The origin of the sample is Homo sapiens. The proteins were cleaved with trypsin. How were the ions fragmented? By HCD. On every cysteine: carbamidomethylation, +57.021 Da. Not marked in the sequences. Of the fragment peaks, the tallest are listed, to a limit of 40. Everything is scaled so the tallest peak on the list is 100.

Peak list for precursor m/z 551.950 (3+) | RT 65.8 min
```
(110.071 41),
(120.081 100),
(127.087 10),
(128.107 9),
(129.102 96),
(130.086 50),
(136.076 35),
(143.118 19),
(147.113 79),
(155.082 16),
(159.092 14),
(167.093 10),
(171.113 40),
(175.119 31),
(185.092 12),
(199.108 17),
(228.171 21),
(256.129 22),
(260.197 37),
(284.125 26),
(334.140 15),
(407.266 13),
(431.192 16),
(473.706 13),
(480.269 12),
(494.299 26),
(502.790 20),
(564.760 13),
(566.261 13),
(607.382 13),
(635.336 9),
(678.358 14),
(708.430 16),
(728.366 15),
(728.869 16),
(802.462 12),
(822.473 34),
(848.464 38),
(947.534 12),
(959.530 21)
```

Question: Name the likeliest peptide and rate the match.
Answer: TPGEFYHNTLSFLK, probability 99%

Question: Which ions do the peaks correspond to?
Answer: 110.071 imm H | 120.081 imm F | 127.087 PG-CO internal | 129.102 y1-H2O | 130.086 y1-NH3 | 136.076 imm Y | 147.113 y1 | 155.082 PG internal | 171.113 a2 | 199.108 b2 | 256.129 b3 | 260.197 y2 | 284.125 PGE internal | 334.140 GEF internal | 407.266 y3 | 431.192 PGEF internal | 473.706 b8²⁺ | 480.269 y8²⁺ | 494.299 y4 | 607.382 y5 | 635.336 y10²⁺ | 708.430 y6 | 728.366 y12²⁺ | 728.869 y12²⁺+i | 822.473 y7 | 959.530 y8

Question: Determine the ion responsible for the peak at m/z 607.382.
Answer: For m/z 607.382, the assignment is y5: the last 5 residues (LSFLK), charge 1+.

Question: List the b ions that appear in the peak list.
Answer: b2, b3 and b8.